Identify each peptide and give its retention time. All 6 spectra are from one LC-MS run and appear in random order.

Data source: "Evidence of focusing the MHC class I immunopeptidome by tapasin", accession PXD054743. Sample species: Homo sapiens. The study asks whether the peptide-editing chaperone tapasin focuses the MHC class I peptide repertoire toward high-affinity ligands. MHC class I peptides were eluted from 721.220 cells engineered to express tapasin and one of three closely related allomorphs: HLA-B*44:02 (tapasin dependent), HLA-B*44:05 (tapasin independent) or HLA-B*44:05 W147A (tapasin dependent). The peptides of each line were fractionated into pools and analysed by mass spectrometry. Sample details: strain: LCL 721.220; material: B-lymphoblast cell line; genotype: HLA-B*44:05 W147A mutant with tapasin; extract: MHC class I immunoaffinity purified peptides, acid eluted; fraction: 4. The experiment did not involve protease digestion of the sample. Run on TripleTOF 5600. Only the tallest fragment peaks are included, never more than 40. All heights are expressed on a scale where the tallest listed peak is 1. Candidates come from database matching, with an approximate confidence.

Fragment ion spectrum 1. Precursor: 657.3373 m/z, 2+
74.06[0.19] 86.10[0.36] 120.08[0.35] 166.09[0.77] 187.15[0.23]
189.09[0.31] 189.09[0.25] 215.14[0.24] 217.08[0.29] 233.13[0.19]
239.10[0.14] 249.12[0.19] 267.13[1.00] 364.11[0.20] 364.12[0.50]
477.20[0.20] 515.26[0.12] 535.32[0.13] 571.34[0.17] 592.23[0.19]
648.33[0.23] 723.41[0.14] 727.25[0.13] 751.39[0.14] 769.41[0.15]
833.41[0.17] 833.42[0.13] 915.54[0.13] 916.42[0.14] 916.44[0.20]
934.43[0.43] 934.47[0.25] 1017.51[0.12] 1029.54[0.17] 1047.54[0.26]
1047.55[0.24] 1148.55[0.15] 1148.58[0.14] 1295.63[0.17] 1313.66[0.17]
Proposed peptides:
1) SEM[+15.9949]IDKLTLTF, 0.99
What each peak is: 166.09 y_1+, 267.13 y_2+, 217.08 b_2+, 364.12 b_3+, 477.20 b_4+, 592.23 b_5+, 833.41 b_7+, 934.47 b_8+, 1047.54 b_9+, 1148.58 b_10+, 249.12 y_2-H2O+, 769.41 b_7-CH4SO+, 916.44 b_8-H2O+, 1029.54 b_9-H2O+, 515.26 b_9-H2O++, 189.09 a_2+, 648.33 precursor-H2O++, 1313.66 precursor+, 187.15 internal-LT-CO, 215.14 internal-LT, 120.08 immonium F
Retention time: 58.2 min

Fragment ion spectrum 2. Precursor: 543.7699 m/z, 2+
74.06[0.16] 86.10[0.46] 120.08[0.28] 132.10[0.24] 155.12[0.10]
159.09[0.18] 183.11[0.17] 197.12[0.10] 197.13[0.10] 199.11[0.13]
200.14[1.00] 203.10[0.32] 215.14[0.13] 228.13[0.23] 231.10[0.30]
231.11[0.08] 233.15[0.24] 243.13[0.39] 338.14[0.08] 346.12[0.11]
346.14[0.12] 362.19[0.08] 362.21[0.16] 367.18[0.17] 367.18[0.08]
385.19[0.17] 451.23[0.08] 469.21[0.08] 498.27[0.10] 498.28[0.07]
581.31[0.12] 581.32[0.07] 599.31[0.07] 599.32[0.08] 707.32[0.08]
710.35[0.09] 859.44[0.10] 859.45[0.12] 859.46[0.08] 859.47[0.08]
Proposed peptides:
1) TEDFTLFTL, 0.99
What each peak is: 132.10 y_1+, 233.15 y_2+, 231.10 b_2+, 346.12 b_3+, 707.32 b_6+, 215.14 y_2-H2O+, 362.21 y_3-H2O+, 203.10 a_2+, 86.10 immonium L/I, 120.08 immonium F
Retention time: 75.9 min

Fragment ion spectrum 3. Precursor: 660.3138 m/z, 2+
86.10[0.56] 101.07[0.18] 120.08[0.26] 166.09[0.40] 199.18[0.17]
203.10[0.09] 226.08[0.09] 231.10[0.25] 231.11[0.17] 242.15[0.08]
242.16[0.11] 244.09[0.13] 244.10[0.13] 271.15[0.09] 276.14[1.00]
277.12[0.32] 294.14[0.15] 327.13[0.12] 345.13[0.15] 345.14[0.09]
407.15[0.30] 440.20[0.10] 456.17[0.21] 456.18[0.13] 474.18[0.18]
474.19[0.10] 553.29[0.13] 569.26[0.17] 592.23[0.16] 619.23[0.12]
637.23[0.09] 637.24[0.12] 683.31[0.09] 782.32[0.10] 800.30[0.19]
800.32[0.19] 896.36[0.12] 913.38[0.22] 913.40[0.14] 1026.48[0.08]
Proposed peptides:
1) TENEYYLLQF, 0.99
What each peak is: 166.09 y_1+, 294.14 y_2+, 231.10 b_2+, 345.14 b_3+, 474.18 b_4+, 637.24 b_5+, 800.32 b_6+, 913.40 b_7+, 1026.48 b_8+, 276.14 y_2-H2O+, 277.12 y_2-NH3+, 327.13 b_3-H2O+, 456.17 b_4-H2O+, 619.23 b_5-H2O+, 782.32 b_6-H2O+, 896.36 b_7-NH3+, 203.10 a_2+, 407.15 internal-NEY, 456.18 internal-EYY, 569.26 internal-EYYL, 101.07 immonium Q, 120.08 immonium F
Retention time: 69.9 min

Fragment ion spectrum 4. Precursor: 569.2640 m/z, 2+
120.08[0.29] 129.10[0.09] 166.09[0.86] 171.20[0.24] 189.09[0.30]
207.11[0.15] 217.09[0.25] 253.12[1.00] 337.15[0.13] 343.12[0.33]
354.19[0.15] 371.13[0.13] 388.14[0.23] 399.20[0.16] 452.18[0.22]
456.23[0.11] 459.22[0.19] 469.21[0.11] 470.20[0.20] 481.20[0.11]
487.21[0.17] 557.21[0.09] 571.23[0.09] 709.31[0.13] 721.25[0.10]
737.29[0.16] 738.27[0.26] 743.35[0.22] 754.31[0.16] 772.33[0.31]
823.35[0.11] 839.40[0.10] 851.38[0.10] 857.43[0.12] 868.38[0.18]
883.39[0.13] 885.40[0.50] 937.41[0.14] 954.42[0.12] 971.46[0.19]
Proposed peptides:
1) SEGNVNGNISF, 0.99
What each peak is: 166.09 y_1+, 253.12 y_2+, 217.09 b_2+, 388.14 b_4+, 487.21 b_5+, 772.33 b_8+, 885.40 b_9+, 371.13 b_4-NH3+, 469.21 b_5-H2O+, 470.20 b_5-NH3+, 754.31 b_8-H2O+, 868.38 b_9-NH3+, 954.42 b_10-H2O+, 189.09 a_2+, 459.22 a_5+, 399.20 internal-NGNI, 120.08 immonium F
Retention time: 45.0 min

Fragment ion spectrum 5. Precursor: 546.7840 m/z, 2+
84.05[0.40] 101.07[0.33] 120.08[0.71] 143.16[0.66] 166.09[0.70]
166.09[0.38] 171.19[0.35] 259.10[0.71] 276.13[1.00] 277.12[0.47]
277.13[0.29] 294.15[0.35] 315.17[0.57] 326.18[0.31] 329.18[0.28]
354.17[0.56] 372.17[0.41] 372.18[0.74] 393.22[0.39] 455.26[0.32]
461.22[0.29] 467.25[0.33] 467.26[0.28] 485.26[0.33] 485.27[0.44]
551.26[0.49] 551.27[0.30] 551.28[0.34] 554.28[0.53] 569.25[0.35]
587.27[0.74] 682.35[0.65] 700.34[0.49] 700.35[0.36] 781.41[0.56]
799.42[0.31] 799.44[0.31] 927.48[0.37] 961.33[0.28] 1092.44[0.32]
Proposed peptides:
1) EELLSQVQF, 0.99
What each peak is: 166.09 y_1+, 294.15 y_2+, 393.22 y_3+, 259.10 b_2+, 372.18 b_3+, 485.27 b_4+, 700.35 b_6+, 799.42 b_7+, 927.48 b_8+, 277.12 y_2-NH3+, 354.17 b_3-H2O+, 467.25 b_4-H2O+, 554.28 b_5-H2O+, 682.35 b_6-H2O+, 781.41 b_7-H2O+, 315.17 internal-SQV, 329.18 internal-LSQ, 101.07 immonium Q, 120.08 immonium F
Retention time: 61.5 min

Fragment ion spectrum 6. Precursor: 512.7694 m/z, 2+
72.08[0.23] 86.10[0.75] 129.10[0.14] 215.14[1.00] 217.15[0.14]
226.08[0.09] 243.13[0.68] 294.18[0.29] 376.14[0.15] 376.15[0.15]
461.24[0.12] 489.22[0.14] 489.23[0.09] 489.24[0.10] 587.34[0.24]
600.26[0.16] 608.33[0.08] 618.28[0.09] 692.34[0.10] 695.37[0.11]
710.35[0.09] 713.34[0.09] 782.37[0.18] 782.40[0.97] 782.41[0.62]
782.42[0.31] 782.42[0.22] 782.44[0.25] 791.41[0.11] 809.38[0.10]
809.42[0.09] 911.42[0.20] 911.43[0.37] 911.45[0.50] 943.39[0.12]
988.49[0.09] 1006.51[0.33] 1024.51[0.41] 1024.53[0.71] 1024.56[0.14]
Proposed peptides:
1) IESSSNIKF, 0.99
What each peak is: 294.18 y_2+, 695.37 y_6+, 782.41 y_7+, 911.45 y_8+, 243.13 b_2+, 618.28 b_6+, 600.26 b_6-H2O+, 713.34 b_7-H2O+, 215.14 a_2+, 1024.53 precursor+, 376.15 internal-SSSN, 86.10 immonium L/I
Retention time: 39.6 min